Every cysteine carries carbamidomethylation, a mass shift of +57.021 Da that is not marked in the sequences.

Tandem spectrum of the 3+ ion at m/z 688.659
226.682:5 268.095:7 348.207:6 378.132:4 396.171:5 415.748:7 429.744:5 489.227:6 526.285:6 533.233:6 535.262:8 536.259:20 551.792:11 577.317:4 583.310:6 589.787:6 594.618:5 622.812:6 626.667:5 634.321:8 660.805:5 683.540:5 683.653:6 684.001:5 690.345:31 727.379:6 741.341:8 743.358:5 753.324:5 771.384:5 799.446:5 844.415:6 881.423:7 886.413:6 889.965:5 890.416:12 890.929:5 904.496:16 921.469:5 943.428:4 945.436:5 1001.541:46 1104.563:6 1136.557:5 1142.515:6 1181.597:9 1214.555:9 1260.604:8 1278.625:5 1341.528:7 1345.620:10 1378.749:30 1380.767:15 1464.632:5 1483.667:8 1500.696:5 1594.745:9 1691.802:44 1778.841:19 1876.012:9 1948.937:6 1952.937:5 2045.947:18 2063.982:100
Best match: N[+0.9840]GLSPLHMAAQGDHVECVK (medium)
Annotated peaks:
- y4, 535.262
- y5, 634.321
- y6, 771.384
- y7, 886.413
- y8, 943.428
- y10, 1142.515
- y13²⁺, 741.341
- y14, 1594.745
- y15, 1691.802
- y16, 1778.841
- y18, 1948.937
- b6, 583.310
- b12²⁺, 589.787
- y13-NH3, 1464.632
- y16-NH3²⁺, 881.423
- int PLH, 348.207

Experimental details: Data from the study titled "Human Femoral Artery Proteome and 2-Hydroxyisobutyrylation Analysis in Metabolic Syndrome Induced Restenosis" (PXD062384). The sample is from Homo sapiens. The protein sample was treated with trypsin for digestion. The data come from timsTOF Pro. Note that fragments of known charge are reported as if singly charged.